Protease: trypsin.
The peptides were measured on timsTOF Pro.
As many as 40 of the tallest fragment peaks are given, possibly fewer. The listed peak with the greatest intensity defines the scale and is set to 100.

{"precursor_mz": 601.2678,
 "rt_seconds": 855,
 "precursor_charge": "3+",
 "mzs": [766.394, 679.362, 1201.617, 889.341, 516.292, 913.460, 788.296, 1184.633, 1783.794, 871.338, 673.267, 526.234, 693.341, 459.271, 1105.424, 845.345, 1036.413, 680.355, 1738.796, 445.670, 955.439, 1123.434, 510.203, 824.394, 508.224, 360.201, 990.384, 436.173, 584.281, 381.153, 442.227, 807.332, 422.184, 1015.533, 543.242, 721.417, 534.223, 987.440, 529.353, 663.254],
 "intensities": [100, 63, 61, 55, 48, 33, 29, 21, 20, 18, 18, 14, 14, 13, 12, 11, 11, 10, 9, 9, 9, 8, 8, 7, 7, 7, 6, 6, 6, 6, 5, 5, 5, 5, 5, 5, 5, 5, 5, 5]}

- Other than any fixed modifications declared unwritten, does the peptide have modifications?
  Yes, list oxidation on M6.

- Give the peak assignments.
  y3 = 360.201, b8-H2O++ = 436.173, y4 = 459.271, b5-H2O = 508.224, y5 = 516.292, b5 = 526.234, b12-H2O++ = 663.254, b6 = 673.267, y6 = 679.362, y7 = 766.394, b7 = 788.296, b8-H2O = 871.338, b8 = 889.341, y8 = 913.460, b9 = 1036.413, b10-H2O = 1105.424, b10 = 1123.434

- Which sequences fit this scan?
  HETASM[Oxidation]DTFSYGVANR (99%)

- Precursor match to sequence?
  The calculated m/z is 601.2652, so the error is +4.4 ppm.

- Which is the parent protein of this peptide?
  Glutamine synthetase (L914_07087, W2NL14), residues 419 to 434 (not unique: other genes encoding it, 7).

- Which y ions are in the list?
  y3, y4, y5, y6, y7 and y8.

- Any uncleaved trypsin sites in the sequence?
  Zero missed sites.